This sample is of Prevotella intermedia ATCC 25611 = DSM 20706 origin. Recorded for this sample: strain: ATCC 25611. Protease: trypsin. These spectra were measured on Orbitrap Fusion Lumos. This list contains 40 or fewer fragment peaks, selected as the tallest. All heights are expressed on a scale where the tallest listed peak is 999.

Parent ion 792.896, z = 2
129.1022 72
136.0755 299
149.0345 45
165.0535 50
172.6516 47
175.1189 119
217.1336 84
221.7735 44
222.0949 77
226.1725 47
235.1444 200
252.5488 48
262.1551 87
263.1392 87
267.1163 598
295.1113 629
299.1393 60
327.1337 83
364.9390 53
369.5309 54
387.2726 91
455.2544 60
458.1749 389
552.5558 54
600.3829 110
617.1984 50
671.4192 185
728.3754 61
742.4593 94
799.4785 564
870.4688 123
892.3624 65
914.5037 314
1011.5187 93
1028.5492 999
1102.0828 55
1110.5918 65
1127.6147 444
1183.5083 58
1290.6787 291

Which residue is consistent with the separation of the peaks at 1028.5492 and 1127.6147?
They sit 99.0655 apart, and that matches valine (V) (residue mass 99.0684).

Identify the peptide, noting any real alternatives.
MYYVNDGAANVLVR 0.99

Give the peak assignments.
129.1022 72 unassigned
136.0755 299 imm(Y)
149.0345 45 unassigned
165.0535 50 unassigned
172.6516 47 unassigned
175.1189 119 y(1)
217.1336 84 unassigned
221.7735 44 unassigned
222.0949 77 unassigned
226.1725 47 unassigned
235.1444 200 internal YV-CO
252.5488 48 unassigned
262.1551 87 unassigned
263.1392 87 internal YV
267.1163 598 a(2)
295.1113 629 b(2)
299.1393 60 internal YY-CO
327.1337 83 internal YY
364.9390 53 unassigned
369.5309 54 unassigned
387.2726 91 y(3)
455.2544 60 unassigned
458.1749 389 b(3)
552.5558 54 unassigned
600.3829 110 y(5)
617.1984 50 unassigned
671.4192 185 y(6)
728.3754 61 unassigned
742.4593 94 y(7)
799.4785 564 y(8)
870.4688 123 unassigned
892.3624 65 unassigned
914.5037 314 y(9)
1011.5187 93 y(10)-NH3
1028.5492 999 y(10)
1102.0828 55 unassigned
1110.5918 65 y(11)-NH3
1127.6147 444 y(11)
1183.5083 58 unassigned
1290.6787 291 y(12)

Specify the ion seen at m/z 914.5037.
Ion y(9) is the peak at m/z 914.5037: the last 9 residues (DGAANVLVR), charge 1+.

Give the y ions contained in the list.
y1, y3, y5, y6, y7, y8, y9, y10, y11 and y12.

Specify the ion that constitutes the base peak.
m/z 1028.5492, ion y(10), the last 10 residues (NDGAANVLVR), charge 1+.

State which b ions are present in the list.
b2 and b3.